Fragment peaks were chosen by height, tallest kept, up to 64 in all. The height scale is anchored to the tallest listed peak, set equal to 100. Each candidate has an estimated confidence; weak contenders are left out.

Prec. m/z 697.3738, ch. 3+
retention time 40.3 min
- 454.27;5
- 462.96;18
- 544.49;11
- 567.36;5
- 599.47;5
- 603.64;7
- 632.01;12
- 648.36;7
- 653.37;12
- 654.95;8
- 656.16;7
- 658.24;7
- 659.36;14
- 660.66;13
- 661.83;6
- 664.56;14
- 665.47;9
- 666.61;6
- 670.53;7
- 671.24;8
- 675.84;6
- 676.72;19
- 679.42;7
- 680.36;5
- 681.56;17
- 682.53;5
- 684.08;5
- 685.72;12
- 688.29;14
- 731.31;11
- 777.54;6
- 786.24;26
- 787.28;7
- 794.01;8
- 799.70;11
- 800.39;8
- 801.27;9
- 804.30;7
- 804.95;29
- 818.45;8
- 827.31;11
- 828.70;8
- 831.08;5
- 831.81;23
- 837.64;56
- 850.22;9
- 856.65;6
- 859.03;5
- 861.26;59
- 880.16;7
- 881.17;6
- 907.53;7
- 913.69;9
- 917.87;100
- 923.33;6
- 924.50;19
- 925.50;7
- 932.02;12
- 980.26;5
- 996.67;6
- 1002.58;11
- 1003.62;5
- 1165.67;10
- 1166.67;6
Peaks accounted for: 850.22 = y7 | 907.53 = y8 +G | 632.01 = y13(2+) | 681.56 = y14(2+) +V | 731.31 = y15(2+) +V | 804.30 = y16(2+) +F | 861.26 = y17(2+) +I | 917.87 = y18(2+) +I | 654.95 = y19(3+) +K | 924.50 = b9-H2O | 1165.67 = b12-H2O
Putative peptide: (cam)-AKIIFVVGGPGSGKGTQC(cam)EK (prob. 40%); or AK(cam)IIFVVGGPGSGKGTQC(cam)EK (prob. 30%); or another sequence or form (prob. 30%)
The doubt is over which residue is modified.
Precursor neutral mass: 2089.100 Da

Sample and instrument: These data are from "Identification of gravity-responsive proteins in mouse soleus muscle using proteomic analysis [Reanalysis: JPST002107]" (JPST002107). The biological material was derived from Mus musculus. The digestion used trypsin. Acquisition: CID on LTQ Orbitrap Elite. Low-resolution MS/MS; allow 0.5 m/z on fragment masses.